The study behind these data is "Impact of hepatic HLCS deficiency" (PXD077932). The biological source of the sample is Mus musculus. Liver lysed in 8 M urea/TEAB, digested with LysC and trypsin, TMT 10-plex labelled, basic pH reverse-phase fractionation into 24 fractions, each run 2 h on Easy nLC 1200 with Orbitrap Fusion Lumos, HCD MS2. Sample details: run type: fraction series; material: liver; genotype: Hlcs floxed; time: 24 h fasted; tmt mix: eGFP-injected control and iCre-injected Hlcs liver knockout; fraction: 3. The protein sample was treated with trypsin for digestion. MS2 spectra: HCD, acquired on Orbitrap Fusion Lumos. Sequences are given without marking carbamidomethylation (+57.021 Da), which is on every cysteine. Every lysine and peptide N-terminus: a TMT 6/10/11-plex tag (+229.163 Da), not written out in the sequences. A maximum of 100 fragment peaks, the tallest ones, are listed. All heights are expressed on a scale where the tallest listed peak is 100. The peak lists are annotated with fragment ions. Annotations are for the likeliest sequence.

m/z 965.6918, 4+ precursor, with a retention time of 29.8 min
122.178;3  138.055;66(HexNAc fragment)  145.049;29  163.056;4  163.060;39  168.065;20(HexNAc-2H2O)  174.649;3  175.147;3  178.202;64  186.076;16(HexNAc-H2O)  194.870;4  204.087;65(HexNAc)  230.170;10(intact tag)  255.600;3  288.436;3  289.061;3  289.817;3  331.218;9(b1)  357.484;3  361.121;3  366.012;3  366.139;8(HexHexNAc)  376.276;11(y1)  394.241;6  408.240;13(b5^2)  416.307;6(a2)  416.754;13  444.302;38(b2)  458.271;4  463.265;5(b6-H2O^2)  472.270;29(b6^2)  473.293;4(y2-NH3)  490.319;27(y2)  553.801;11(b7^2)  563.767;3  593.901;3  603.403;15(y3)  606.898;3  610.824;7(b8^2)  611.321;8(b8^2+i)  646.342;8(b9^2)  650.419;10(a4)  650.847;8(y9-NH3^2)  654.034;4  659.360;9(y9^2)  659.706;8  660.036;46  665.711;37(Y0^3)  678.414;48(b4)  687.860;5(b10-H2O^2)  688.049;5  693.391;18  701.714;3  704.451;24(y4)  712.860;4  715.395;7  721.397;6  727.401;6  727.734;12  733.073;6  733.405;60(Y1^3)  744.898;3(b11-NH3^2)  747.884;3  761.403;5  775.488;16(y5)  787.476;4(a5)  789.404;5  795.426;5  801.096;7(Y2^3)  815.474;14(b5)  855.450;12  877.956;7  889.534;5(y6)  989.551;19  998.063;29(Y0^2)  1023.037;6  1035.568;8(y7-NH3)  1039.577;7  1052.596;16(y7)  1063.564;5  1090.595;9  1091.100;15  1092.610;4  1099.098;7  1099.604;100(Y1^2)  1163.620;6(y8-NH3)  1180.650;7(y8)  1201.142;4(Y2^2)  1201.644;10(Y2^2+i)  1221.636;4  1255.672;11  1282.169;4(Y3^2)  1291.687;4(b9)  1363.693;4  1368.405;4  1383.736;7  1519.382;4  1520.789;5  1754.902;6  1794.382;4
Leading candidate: TIPHHQYN[Glycan:HexNAc2Hex9]ATINK
ID confidence: 0.90
Modified residues: an N-glycan of composition HexNAc2Hex9 on N8
Formula: C154[13C]8H261N25[15N]2O79
Mass error: -1.7 ppm
Intensity explained: 63%
Bonds covered: 11 of 12
Species: Mus musculus
Order not shown by the fragments: P3-H4